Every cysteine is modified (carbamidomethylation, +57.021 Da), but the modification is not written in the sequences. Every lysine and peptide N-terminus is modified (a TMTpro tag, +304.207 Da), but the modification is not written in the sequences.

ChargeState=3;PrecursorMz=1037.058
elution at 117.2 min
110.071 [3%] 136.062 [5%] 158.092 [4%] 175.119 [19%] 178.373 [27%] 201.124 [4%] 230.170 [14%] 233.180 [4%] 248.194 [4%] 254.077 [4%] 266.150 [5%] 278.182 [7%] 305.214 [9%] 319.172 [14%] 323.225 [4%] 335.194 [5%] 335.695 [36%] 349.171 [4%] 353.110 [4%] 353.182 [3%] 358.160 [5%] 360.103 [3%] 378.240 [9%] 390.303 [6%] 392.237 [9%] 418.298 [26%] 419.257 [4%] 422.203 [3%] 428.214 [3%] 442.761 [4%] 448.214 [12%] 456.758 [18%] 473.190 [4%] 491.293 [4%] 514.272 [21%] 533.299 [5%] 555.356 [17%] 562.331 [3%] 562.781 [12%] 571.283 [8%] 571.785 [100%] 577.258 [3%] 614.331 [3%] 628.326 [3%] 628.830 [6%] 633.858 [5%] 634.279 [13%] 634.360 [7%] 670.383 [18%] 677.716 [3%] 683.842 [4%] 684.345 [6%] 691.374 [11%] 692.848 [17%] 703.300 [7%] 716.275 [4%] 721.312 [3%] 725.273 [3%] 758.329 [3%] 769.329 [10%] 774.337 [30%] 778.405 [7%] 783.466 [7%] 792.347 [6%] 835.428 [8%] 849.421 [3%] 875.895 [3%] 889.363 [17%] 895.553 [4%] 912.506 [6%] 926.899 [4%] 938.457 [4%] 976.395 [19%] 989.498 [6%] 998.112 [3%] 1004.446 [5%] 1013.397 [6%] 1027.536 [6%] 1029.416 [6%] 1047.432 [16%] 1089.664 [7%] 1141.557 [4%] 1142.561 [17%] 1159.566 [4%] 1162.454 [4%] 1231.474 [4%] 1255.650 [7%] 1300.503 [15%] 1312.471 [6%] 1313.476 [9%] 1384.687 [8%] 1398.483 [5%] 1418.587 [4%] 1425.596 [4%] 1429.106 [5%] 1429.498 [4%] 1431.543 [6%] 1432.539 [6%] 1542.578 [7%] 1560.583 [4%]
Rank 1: IHDLEDDLEMS[Phospho]S[Phospho]DASDAS[Phospho]GEEGSR (80%); else IHDLEDDLEMS[Phospho]S[Phospho]DAS[Phospho]DASGEEGSR (15%)
Protein match: General transcription factor IIF subunit 1 (Gtf2f1, Q3THK3)
Location: 207-230
Precursor neutral mass: 3108.152 Da
Interpreted peaks under the best match: immonium H (110.071); y1-NH3 (158.092); y1 (175.119); b2++ (278.182); cleaved tag (305.214); y3 (319.172); b3++ (335.695); int. DLE (358.160); int. EDD (360.103); a1 (390.303); b4++ (392.237); b1 (418.298); y4 (448.214); b5++ (456.758); int. DLED (473.190); b6++ (514.272); b2 (555.356); b7-H2O++ (562.781); b7++ (571.785); y5 (577.258); b8++ (628.326); y6 (634.279); b3 (670.383); b9-H2O++ (683.842); b9-H2O++ isotope (684.345); b9++ (692.848); y7-H3PO4 (703.300); y8-H3PO4 (774.337); b4 (783.466); y9-H3PO4 (889.363); b5 (912.506); y10-H3PO4 (976.395); b6 (1027.536); y11-H3PO4 (1047.432); b7 (1142.561); y12-H3PO4 (1162.454); b8 (1255.650); b9 (1384.687)

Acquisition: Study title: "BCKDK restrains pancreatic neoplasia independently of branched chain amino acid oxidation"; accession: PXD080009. The sample derives from Mus musculus. Sample details: material: pancreas tissue; extract: phosphopeptide enrichment (Fe-NTA). Digest: trypsin. Tandem mass spectra were obtained on Orbitrap Fusion Lumos by means of HCD fragmentation.